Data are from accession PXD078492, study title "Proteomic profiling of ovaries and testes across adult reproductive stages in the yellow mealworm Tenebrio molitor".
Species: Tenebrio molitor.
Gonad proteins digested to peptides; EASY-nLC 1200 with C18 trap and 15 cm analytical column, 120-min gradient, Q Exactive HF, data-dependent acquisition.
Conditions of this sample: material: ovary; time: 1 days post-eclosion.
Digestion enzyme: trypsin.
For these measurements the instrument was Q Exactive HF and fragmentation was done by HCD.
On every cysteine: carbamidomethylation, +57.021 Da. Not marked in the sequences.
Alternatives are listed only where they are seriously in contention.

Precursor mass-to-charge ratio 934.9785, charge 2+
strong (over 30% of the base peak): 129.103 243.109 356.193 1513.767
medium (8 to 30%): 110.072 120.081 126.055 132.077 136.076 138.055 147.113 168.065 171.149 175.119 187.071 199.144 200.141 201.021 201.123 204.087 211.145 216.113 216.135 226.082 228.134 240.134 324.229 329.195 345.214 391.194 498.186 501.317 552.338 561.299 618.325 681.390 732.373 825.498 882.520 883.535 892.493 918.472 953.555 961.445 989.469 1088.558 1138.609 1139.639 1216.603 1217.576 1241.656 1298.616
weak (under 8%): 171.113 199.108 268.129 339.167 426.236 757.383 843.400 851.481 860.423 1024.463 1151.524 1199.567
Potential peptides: {"NQLPTVQVEQWNGLDK": "98%"}
PTMs: none | Chemical formula: C82H129N23O27 | Precursor mass error: -0.2 ppm | Intensity explained: 35% | Bonds covered: 7 of 15 | Protein match: Leucine-rich repeat protein (GEV33_011979, A0A8J6H9Y7) | Taxon: Tenebrio molitor
Fragment ions:
ion	m/z
b(2)	243.109
y(13)	1513.767
b(3)	356.193
y(1)-H2O	129.103
b(2)-NH3	226.082
y(1)	147.113
y(8)	989.469
y(10)	1216.603
y(6)	732.373
int. PTVQ	426.236
y(13)++	757.383
y(10)-NH3	1199.567
y(7)-NH3	843.400
y(7)	860.423
b(3)-NH3	339.167